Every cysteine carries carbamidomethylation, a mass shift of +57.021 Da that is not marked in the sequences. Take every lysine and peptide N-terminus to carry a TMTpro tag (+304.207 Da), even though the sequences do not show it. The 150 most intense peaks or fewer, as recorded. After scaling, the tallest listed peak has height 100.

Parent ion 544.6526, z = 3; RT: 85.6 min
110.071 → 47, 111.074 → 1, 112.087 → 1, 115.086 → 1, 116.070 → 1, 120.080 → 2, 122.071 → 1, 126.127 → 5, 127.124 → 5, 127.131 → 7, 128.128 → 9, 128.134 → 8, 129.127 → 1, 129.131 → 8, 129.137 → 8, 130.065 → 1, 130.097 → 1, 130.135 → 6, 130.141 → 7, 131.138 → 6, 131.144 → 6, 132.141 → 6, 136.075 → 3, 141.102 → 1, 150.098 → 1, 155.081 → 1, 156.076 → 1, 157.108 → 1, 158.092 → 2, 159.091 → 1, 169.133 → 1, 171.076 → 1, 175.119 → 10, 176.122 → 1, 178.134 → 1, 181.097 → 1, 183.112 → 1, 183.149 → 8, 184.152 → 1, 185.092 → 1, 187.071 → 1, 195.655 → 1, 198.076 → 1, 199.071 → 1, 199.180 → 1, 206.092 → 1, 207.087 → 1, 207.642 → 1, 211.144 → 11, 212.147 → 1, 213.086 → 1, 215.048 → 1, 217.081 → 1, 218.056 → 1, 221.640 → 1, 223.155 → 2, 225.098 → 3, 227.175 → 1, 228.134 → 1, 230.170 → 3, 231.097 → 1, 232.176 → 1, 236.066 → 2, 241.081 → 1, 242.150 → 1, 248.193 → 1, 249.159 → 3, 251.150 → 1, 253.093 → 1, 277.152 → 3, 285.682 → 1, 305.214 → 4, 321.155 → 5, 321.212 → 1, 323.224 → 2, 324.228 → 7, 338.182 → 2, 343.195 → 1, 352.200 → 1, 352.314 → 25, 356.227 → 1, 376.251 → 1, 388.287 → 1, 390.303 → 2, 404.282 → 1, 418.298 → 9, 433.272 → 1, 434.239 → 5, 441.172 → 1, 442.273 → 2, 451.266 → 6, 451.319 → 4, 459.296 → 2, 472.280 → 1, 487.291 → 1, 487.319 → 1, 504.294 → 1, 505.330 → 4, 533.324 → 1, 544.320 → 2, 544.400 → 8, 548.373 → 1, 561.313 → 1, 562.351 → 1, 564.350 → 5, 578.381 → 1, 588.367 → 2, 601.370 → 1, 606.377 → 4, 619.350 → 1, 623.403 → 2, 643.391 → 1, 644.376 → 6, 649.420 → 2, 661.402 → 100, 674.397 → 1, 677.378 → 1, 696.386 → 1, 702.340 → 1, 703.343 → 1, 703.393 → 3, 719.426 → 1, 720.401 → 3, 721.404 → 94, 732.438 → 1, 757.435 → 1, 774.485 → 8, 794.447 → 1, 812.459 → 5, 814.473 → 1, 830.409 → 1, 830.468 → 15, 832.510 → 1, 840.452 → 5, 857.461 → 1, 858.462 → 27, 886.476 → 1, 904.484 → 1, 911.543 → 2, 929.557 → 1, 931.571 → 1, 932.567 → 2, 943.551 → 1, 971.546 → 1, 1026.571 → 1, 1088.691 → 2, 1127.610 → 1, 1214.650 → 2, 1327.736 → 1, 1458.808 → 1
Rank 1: LSTDHIPILYR (99%)
Modifications: only the fixed ones
Theoretical neutral mass: 1630.9367 Da
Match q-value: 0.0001
Organism: Mus musculus
Precursor neutral mass: 1630.936 Da
Residues whose order the peaks leave open: none
Fragment assignments: 110.07 Imm-H | 111.07 Imm-H isotope | 112.09 Imm-R-NH3 | 126.13 reporter ion | 127.12 reporter ion | 127.13 reporter ion | 128.13 reporter ion | 128.13 reporter ion | 129.13 reporter ion | 129.13 reporter ion | 129.14 reporter ion | 130.14 reporter ion | 130.14 reporter ion | 131.14 reporter ion | 131.14 reporter ion | 132.14 reporter ion | 136.08 Imm-Y | 157.11 y1-H2O | 158.09 y1-NH3 | 175.12 y1 | 176.12 y1 isotope | 183.15 int IP-CO | 184.15 int IP-CO isotope | 199.07 int TD-H2O | 199.18 int IL-CO | 211.14 int IP | 212.15 int IP isotope | 217.08 int TD | 223.16 int HI-CO | 225.10 int DH-CO | 227.18 int IL | 249.16 int LY-CO | 251.15 int HI | 253.09 int DH | 277.15 int LY | 305.21 cleaved tag | 321.16 y2-NH3 | 324.23 int IPI | 338.18 y2 | 390.30 a1 | 418.30 b1 | 434.24 y3-NH3 | 441.17 int STDH | 451.27 y3 | 487.29 int PILY | 487.32 b2-H2O | 505.33 b2 | 564.35 y4 | 578.38 a3 | 588.37 b3-H2O | 606.38 b3 | 644.38 y5-NH3 | 661.40 y5 | 703.39 b4-H2O | 721.40 b4 | 774.49 y6 | 830.47 a5 | 840.45 b5-H2O | 858.46 b5 | 911.54 y7 | 943.55 a6 | 971.55 b6 | 1026.57 y8 | 1127.61 y9 | 1214.65 y10

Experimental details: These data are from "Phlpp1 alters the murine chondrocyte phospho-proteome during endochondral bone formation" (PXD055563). The sample under study is from Mus musculus. The sample: material: chondrocytes; extract: total protein (unenriched); fraction: 12. The protein sample was treated with trypsin for digestion. The spectra were recorded on Orbitrap Fusion Lumos.